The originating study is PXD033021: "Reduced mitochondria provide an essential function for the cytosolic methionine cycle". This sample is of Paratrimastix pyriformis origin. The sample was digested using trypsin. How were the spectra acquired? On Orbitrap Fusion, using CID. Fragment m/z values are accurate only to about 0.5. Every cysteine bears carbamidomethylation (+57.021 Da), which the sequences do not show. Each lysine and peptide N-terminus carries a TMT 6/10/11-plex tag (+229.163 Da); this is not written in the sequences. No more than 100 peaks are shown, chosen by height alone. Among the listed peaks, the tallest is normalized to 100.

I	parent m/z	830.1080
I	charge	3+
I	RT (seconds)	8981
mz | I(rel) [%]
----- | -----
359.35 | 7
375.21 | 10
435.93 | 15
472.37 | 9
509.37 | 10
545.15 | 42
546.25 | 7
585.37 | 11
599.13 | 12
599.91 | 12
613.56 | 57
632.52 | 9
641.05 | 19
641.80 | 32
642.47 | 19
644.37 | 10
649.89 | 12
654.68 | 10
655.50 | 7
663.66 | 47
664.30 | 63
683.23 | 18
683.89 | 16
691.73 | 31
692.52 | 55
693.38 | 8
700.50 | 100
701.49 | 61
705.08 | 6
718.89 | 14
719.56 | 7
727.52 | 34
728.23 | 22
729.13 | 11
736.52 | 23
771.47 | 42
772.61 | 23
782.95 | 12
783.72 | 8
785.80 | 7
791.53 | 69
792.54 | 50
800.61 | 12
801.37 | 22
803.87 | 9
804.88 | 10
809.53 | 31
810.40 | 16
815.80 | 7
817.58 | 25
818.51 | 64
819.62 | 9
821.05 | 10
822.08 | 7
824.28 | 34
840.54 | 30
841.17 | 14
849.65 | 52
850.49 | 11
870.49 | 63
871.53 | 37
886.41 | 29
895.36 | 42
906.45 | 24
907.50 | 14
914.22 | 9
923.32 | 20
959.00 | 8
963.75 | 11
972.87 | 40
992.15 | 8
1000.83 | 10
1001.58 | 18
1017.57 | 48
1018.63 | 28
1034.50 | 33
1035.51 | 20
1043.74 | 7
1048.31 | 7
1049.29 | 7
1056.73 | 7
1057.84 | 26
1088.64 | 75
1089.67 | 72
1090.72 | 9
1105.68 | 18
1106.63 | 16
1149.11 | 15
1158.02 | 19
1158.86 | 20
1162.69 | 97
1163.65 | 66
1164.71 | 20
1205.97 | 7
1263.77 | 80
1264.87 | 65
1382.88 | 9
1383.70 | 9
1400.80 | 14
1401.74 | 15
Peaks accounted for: y3 = 375.21 | y5 = 545.15 | y6 = 644.37 | y7 = 791.53 | y8 = 906.45 | y9 = 1034.50 | y10 = 1105.68 | y11 = 1162.69 | y12 = 1263.77 | y12^2 = 632.52 | y13 = 1400.80 | y14^2 = 736.52 | y17^2 = 895.36 | b1 = 359.35 | b2 = 472.37 | b3 = 585.37 | b4 = 700.50 | b5 = 771.47 | b6 = 870.49 | b7 = 1017.57 | b8 = 1088.64 | b9^2 = 613.56 | b10^2 = 664.30 | b11^2 = 692.52 | b14^2 = 849.65 | b15^2 = 923.32 | b16^2 = 972.87 | b18^2 = 1057.84 | b20^2 = 1158.02 | y20-H2O^2 = 1056.73 | b13-H2O^2 = 782.95 | b15-H2O^2 = 914.22 | b16-H2O^2 = 963.75 | b17-H2O^2 = 992.15 | p-H2O^3 = 824.28 | y5 M+1 = 546.25 | b5 M+1 = 772.61 | b6 M+1 = 871.53 | y8 M+1 = 907.50 | b7 M+1 = 1018.63 | y9 M+1 = 1035.51 | y10 M+1 = 1106.63 | y11 M+1 = 1163.65 | y12 M+1 = 1264.87 | y13 M+1 = 1401.74
Best hit: ELLDAVFAHTGAQDFVGLAER - 99%
Modified residues: only the fixed ones | Theoretical neutral mass: 2487.2961 Da | Protein match: Linear gramicidin synthase subunit C (PAPYR_2616, A0ABQ8UQN4) | Position in protein: 137-157 | Observed mass: 2487.302 Da | Residues the ladder does not order: G17-L18, A19-E20